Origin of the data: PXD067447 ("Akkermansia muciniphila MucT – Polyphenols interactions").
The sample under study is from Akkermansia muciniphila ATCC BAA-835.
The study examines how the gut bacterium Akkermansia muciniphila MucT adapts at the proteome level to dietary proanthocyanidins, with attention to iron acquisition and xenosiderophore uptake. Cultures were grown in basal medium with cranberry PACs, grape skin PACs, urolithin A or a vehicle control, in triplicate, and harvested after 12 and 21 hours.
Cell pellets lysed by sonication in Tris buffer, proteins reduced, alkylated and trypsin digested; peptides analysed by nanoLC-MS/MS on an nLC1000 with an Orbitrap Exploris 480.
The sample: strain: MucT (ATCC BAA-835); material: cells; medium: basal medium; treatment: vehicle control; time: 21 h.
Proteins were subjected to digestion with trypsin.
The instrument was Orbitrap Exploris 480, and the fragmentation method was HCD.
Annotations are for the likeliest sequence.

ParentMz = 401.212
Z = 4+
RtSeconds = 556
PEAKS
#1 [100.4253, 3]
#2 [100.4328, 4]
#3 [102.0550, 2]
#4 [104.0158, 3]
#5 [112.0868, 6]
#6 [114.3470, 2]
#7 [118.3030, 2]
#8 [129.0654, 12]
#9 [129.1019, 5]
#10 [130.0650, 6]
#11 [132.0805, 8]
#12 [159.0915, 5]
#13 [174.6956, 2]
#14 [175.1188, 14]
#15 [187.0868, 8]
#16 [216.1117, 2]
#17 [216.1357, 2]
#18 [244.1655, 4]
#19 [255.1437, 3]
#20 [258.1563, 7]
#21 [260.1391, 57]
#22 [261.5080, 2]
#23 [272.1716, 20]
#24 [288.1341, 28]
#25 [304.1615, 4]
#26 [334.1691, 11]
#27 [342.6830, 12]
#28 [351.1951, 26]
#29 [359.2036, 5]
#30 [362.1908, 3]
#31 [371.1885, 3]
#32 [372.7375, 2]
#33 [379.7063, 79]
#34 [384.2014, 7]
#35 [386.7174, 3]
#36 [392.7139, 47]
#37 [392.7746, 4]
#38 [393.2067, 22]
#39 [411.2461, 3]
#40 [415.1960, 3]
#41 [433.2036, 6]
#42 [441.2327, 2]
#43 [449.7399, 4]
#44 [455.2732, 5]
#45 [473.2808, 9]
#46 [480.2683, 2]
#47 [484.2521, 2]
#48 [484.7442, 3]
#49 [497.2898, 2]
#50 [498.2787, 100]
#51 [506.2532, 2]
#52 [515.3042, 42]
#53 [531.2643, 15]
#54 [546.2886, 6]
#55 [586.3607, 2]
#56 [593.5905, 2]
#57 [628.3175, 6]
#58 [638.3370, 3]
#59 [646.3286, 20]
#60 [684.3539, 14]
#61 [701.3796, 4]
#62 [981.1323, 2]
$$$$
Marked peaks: y1 +R (175.1188), y2 +E (304.1615), y3 +E (433.2036), y4 +L (546.2886), b7(2+) (449.7399), y3-H2O (415.1960), b6-NH3(2+) (384.2014), b8-H2O(2+) (484.2521), b8-NH3(2+) (484.7442), imm(E) (102.0550), imm(R-NH3) (112.0868)
Putative peptide: KIREQENSALEER
Est. probability: 90%
PTMs: none
Bonds covered: 5 of 12
Observed mass: 1600.819 Da
Order not shown by the fragments: K1-N7, S8-A9